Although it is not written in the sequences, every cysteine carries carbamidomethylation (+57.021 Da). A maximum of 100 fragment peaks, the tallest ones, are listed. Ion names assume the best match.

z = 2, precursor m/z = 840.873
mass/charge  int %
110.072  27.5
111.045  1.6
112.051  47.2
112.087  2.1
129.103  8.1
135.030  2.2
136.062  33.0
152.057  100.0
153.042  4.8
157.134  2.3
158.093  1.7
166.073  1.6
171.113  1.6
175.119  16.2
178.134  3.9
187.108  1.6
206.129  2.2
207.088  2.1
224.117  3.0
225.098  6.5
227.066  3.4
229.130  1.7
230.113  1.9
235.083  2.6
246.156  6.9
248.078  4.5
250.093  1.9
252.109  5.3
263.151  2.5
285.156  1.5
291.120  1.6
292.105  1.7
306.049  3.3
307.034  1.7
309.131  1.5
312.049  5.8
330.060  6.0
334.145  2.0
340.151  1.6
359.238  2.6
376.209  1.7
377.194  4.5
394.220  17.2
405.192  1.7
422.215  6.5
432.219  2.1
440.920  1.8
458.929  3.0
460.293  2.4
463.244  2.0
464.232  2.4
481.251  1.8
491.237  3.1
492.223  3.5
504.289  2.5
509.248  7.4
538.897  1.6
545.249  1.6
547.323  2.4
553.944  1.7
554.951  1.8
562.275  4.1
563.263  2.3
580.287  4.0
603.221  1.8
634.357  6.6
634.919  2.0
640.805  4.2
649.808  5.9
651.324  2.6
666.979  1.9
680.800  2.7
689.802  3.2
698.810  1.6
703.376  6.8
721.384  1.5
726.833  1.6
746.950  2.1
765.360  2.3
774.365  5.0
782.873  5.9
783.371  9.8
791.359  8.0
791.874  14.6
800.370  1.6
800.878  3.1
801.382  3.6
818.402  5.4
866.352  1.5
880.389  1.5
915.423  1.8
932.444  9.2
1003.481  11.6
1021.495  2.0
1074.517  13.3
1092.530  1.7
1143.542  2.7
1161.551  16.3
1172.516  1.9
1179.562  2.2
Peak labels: 110.072 is imm(H), 394.220 is a4, 1161.551 is y12-H3PO4, 175.119 is y1, 791.874 is precursor-H3PO4++, 1074.517 is y11-H3PO4, 1003.481 is y10-H3PO4, 932.444 is y9-H3PO4, 509.248 is b5, 246.156 is y2, 703.376 is y7-H3PO4, 634.357 is y6, 422.215 is b4, 649.808 is y13-H3PO4++, 818.402 is y8-H3PO4, 562.275 is b6-H2O, 580.287 is b6, 492.223 is b5-NH3, 689.802 is y13-H2O++, 491.237 is b5-H2O, 359.238 is y3, 651.324 is b7, 547.323 is y5, 460.293 is y4, 563.263 is b6-NH3, 765.360 is b8, 112.087 is imm(R-NH3), 230.113 is SAA internal, 1172.516 is y11, 481.251 is a5, 405.192 is b4-NH3, 229.130 is y2-NH3, 158.093 is y1-NH3, 698.810 is y13++, 171.113 is b2, 309.131 is GNH internal, 285.156 is b3, 880.389 is b9
Best match: LGNHSAANDS[Phospho]SSTIAR [95%]
Explained intensity: 39% | Cleavages seen: 14 of 15

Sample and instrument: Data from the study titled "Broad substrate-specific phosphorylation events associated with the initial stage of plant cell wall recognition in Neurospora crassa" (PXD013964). Sample from Neurospora crassa. Sample details: strain: FGSC 2489; genotype: wild type; medium: Vogel's salts, pre-grown on 2% sucrose; treatment: no carbon; time: 1 hour; extract: IMAC phosphopeptide enrichment. For these measurements the instrument was Q Exactive.